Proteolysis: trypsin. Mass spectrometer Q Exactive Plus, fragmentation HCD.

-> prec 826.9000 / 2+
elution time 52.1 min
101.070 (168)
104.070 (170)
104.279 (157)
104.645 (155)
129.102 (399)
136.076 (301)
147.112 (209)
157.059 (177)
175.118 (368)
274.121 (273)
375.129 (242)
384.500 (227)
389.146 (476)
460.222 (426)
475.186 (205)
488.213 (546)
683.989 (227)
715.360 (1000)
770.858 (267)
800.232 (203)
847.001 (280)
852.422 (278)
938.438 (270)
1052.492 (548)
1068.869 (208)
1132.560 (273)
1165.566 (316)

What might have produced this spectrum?
LC[Carbamidomethyl]DVIEAHPADDAVK [very high]

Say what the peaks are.
147.11 y1, 715.36 y7, 852.42 y8, 1052.49 y10, 1165.57 y11, 274.12 b2, 389.15 b3, 488.21 b4, 938.44 b8, 129.10 y1-H2O, 460.22 a4, 375.13 internal C[Carbamidomethyl]DV

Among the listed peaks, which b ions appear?
b2, b3, b4 and b8.

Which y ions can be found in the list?
y1, y7, y8, y10 and y11.

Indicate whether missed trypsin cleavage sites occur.
No missed cleavages.

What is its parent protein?
Clathrin/coatomer adaptor adaptin-like N-terminal domain-containing protein (Mp_4g10170, A0AAF6B8C6), residues 514 to 528 (other genes whose proteins hold it: 1).